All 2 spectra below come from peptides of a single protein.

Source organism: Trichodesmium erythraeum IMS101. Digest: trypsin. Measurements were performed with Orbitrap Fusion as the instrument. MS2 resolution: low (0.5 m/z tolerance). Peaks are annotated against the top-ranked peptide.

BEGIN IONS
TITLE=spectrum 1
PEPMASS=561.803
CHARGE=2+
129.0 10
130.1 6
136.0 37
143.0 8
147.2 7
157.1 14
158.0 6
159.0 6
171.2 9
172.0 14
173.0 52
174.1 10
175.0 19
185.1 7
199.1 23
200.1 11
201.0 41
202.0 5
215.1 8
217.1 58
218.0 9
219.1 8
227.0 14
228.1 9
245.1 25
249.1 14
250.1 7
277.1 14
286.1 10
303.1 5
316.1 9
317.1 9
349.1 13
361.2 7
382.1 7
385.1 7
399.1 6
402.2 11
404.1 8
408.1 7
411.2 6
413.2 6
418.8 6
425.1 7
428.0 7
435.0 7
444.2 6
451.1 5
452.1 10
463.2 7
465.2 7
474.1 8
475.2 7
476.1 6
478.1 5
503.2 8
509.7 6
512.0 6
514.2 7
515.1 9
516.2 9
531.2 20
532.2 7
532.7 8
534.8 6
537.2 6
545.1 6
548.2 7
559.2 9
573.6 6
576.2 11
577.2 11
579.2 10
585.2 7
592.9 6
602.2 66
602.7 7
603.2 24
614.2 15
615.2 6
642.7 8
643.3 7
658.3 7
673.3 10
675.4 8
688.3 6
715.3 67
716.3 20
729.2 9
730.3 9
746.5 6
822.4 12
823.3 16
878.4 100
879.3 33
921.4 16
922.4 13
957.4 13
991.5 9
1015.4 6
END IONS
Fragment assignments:
m/z 175.0: y1 +R
m/z 303.1: y2 +Q
m/z 402.2: y3 +V
m/z 531.2: y4 +E
m/z 602.2: y5 +A
m/z 715.3: y6 +L
m/z 878.4: y7 +Y
m/z 991.5: y8 +L
m/z 245.1: b2 +ML
m/z 408.1: b3 +Y
m/z 157.1: y1-H2O
m/z 286.1: y2-NH3
m/z 385.1: y3-NH3
m/z 514.2: y4-NH3
m/z 227.0: b2-H2O
m/z 503.2: b4-H2O
m/z 217.1: a2
m/z 136.0: imm. Y
m/z 532.2: y4 13C
m/z 716.3: y6 13C
m/z 879.3: y7 13C
Peptide: MLYLAEVQR [99%]

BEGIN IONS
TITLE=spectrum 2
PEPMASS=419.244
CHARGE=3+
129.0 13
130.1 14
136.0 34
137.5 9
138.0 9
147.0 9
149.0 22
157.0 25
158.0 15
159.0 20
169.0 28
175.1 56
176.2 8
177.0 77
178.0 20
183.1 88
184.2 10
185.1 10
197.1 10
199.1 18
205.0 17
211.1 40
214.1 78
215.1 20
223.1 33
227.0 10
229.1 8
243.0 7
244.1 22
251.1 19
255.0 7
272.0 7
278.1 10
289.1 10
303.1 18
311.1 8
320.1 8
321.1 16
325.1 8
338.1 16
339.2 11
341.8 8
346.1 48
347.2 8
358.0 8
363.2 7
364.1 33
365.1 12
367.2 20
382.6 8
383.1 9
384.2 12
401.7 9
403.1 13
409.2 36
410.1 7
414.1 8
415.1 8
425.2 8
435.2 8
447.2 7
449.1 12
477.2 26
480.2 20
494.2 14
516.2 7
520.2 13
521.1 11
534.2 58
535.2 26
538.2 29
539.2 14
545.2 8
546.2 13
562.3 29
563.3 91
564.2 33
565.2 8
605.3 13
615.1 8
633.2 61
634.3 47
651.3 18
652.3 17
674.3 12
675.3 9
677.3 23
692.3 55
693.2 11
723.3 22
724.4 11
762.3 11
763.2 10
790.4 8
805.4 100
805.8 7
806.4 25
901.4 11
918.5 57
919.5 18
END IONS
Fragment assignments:
m/z 175.1: y1 +R
m/z 338.1: y2 +Y
m/z 409.2: y3 +A
m/z 538.2: y4 +E
m/z 651.3: y5 +L
m/z 447.2: y7^2 +LQ
m/z 251.1: b2 +HI
m/z 364.1: b3 +L
m/z 183.1: b3^2
m/z 477.2: b4 +L
m/z 605.3: b5 +Q
m/z 303.1: b5^2
m/z 918.5: b8 +LEA
m/z 157.0: y1-H2O
m/z 320.1: y2-H2O
m/z 321.1: y2-NH3
m/z 520.2: y4-H2O
m/z 223.1: a2
m/z 136.0: imm. Y
m/z 365.1: b3 13C
m/z 410.1: y3 13C
m/z 919.5: b8 13C
Peptide: HILLQLEAYR [99%]

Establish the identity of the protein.
Uncharacterized protein (Tery_3250, Q10ZG0).

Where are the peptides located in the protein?
MLYLAEVQR (1-9), HILLQLEAYR (454-463).

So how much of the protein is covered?
Covered: 19 of 579 residues = 3%.